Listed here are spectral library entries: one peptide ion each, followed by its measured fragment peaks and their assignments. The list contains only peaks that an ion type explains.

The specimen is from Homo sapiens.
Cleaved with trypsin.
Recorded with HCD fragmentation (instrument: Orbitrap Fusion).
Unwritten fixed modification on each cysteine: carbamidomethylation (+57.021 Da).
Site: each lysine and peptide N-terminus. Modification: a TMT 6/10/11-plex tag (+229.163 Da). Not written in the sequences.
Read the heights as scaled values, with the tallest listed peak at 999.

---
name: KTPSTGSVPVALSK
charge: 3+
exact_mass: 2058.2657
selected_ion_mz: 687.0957
Mz: [169.134, 197.129, 230.170, 268.166, 344.741, 376.276, 381.249, 422.279, 436.784, 463.308, 487.308, 515.819, 550.329, 559.335, 576.392, 587.429, 594.368, 599.864, 608.869, 647.430, 657.396, 681.094, 706.930, 742.449, 746.498, 798.992, 825.542, 843.551, 973.606, 1029.651, 1030.634, 1086.674, 1089.668, 1099.650, 1117.663, 1187.725, 1188.736, 1198.723, 1216.731, 1371.807]
i: [167, 125, 104, 145, 36, 110, 30, 152, 39, 338, 50, 101, 155, 856, 298, 51, 35, 173, 758, 552, 56, 33, 125, 89, 185, 25, 22, 999, 22, 17, 36, 24, 50, 25, 211, 21, 130, 28, 260, 18]
annotation: ["VP-CO internal", "VP internal", "tag ion", "PVA internal", "b2++", "y1+", "PVAL internal", "y6++", "b4++", "y2+", "b5++", "b6++", "b7-H2O++", "b7++", "y3+", "b1+", "y10++", "b8-H2O++", "b8++", "y4+", "b9++", "precursor-H2O+++", "b10++", "b11++", "y5+", "b12++", "y6-H2O+", "y6+", "b5+", "y8+", "b6+", "y9+", "a7+", "b7-H2O+", "b7+", "y10+", "a8+", "b8-H2O+", "b8+", "y12+"]
Confidence in the match: 99%

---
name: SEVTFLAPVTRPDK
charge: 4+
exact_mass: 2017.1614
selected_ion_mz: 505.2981
Mz: [120.081, 230.170, 347.880, 376.276, 418.250, 423.253, 446.244, 472.790, 521.316, 545.313, 556.835, 588.356, 613.377, 628.351, 646.361, 686.912, 765.429, 775.418, 793.430, 906.514]
i: [461, 130, 104, 287, 38, 112, 106, 105, 999, 129, 434, 92, 213, 244, 311, 87, 62, 71, 415, 64]
annotation: ["F immonium", "tag ion", "y7+++", "y1+", "a2+", "y5++", "b2+", "y6++", "y7++", "b3+", "y8++", "y3+", "y9++", "b4-H2O+", "b4+", "y10++", "a5+", "b5-H2O+", "b5+", "b6+"]
Confidence in the match: 99%

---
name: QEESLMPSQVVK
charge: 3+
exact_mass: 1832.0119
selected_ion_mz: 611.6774
Mz: [101.071, 104.053, 185.092, 230.170, 295.140, 313.151, 376.276, 412.218, 443.781, 475.344, 574.413, 616.315, 685.337, 685.444, 702.473, 703.347, 788.436, 789.505, 798.420, 816.431, 886.558, 919.474, 947.471]
i: [59, 129, 73, 268, 140, 194, 652, 75, 137, 999, 554, 95, 149, 95, 103, 379, 170, 181, 129, 866, 286, 93, 875]
annotation: ["Q immonium", "M immonium", "PS internal", "tag ion", "PSQ-H2O internal", "PSQ internal", "y1+", "PSQV internal", "y6++", "y2+", "y3+", "b3+", "b4-H2O+", "y4-NH3+", "y4+", "b4+", "a5+", "y5+", "b5-H2O+", "b5+", "y6+", "a6+", "b6+"]
Confidence in the match: 99%

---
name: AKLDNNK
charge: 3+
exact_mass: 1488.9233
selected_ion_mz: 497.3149
Mz: [230.171, 273.213, 301.207, 329.736, 376.276, 386.279, 443.792, 473.291, 490.320, 491.316, 491.643, 500.812, 557.836, 587.342, 595.371, 604.363, 719.389, 832.477, 886.578]
i: [673, 46, 67, 98, 127, 70, 999, 47, 99, 107, 333, 69, 78, 45, 102, 531, 91, 59, 37]
annotation: ["tag ion", "a1+", "b1+", "b2++", "y1+", "b3++", "b4++", "y2-NH3+", "y2+", "precursor-H2O+++", "precursor-NH3+++", "b5++", "b6++", "y3-NH3+", "y6++", "y3+", "y4+", "y5+", "b4+"]
Confidence in the match: 99%

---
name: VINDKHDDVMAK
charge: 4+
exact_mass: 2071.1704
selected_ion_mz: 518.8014
Mz: [104.053, 110.071, 230.170, 253.093, 289.680, 329.238, 368.120, 376.275, 389.241, 427.584, 442.322, 447.313, 465.926, 498.949, 514.293, 514.549, 514.829, 522.771, 542.629, 556.366, 566.308, 578.353, 583.359, 640.874, 671.393, 677.422, 698.386, 747.921, 792.449, 907.476]
i: [21, 81, 98, 18, 14, 33, 29, 201, 53, 164, 22, 475, 999, 186, 15, 21, 278, 23, 28, 22, 16, 445, 58, 19, 137, 116, 197, 67, 98, 63]
annotation: ["M immonium", "H immonium", "tag ion", "HD internal", "y3++", "b1+", "HDD internal", "y1+", "b6+++", "b7+++", "b2+", "y2+", "b8+++", "b9+++", "precursor-H2O++++", "precursor-NH3++++", "b5++", "y7++", "b10+++", "b3+", "b11+++", "y3+", "b6++", "b7++", "b4+", "y4+", "b8++", "b9++", "y5+", "y6+"]
Confidence in the match: 99%

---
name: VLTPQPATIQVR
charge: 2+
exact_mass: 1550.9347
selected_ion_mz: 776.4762
Mz: [158.092, 175.119, 226.119, 230.170, 252.135, 270.145, 301.243, 329.238, 385.219, 414.327, 442.322, 515.377, 525.358, 543.370, 740.492, 767.477, 768.485, 784.469, 912.526, 936.575, 992.554, 1009.579, 1019.609, 1037.620, 1110.627, 1150.714, 1223.711, 1278.761, 1377.831]
i: [33, 165, 48, 579, 43, 40, 241, 476, 32, 34, 398, 69, 40, 530, 39, 103, 302, 250, 35, 48, 57, 999, 32, 67, 370, 47, 572, 34, 38]
annotation: ["y1-NH3+", "y1+", "PQ internal", "tag ion", "PAT-H2O internal", "PAT internal", "a1+", "b1+", "y3-NH3+", "a2+", "b2+", "a3+", "b3-H2O+", "b3+", "a5+", "precursor-H2O++", "b5+", "y7+", "y8+", "b7+", "y9-NH3+", "y9+", "b8-H2O+", "b8+", "y10+", "b9+", "y11+", "b10+", "b11+"]
Confidence in the match: 99%